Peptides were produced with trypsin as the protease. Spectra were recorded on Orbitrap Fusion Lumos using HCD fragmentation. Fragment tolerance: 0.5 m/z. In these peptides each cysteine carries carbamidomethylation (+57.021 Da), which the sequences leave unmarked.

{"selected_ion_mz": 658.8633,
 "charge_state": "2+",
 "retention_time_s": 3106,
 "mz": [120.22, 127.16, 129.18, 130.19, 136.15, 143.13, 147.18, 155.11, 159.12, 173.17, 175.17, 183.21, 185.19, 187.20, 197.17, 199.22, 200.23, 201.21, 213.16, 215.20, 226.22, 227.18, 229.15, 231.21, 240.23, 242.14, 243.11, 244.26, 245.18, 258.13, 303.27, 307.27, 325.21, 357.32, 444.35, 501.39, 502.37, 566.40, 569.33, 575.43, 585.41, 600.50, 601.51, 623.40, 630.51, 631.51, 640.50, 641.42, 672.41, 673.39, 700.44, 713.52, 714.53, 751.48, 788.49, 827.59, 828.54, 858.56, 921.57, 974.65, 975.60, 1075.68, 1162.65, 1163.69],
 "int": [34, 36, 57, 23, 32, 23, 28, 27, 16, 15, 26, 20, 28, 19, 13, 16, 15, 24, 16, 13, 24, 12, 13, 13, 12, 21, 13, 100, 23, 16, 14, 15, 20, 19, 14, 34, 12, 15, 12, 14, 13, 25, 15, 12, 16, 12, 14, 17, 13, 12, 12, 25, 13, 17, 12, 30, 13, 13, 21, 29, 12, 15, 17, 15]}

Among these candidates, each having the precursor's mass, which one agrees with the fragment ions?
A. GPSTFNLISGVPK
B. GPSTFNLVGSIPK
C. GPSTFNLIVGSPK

B
Matched b and y ions by option: 12 for A, 14 for B and 12 for C.

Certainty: near certain, 99%
What each peak is: 120.22: Imm-F; 127.16: a2; 129.18: y1-H2O; 147.18: y1; 155.11: b2; 226.22: y2-H2O; 242.14: b3; 244.26: y2; 325.21: b4-H2O; 357.32: y3; 444.35: y4; 501.39: y5; 502.37: y5 13C; 600.50: y6; 630.51: y12²⁺; 700.44: b7-NH3; 713.52: y7; 714.53: y7 13C; 788.49: a8; 827.59: y8; 828.54: y8 13C; 974.65: y9; 975.60: y9 13C; 1075.68: y10; 1162.65: y11; 1163.69: y11 13C